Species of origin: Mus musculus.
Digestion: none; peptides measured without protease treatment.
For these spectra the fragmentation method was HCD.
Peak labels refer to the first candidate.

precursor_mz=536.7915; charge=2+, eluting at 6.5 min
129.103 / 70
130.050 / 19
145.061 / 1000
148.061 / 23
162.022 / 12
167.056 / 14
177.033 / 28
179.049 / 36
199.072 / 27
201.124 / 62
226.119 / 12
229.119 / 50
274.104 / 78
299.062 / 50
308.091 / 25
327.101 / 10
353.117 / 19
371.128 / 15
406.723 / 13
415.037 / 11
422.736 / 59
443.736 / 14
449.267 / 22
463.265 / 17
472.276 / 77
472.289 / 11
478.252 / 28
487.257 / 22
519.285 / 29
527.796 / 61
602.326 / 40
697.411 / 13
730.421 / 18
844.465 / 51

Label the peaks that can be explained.
m/z 148.06: y1
m/z 602.33: y5
m/z 730.42: y6
m/z 844.47: y7
m/z 422.74: y7^2+
m/z 487.26: y8^2+
m/z 229.12: b2
m/z 406.72: b7^2+
m/z 463.27: b8^2+
m/z 130.05: y1-18
m/z 478.25: y8-18^2+
m/z 201.12: a2

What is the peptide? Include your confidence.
{"VENKNRALE": "99%"}

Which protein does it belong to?
Lysosome-associated membrane glycoprotein 1 (Lamp1, P11438), residues 268 to 276.

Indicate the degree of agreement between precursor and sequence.
Compared with the calculated m/z (536.7909), the error amounts to +1.1 ppm.

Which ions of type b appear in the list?
b2, b7 and b8.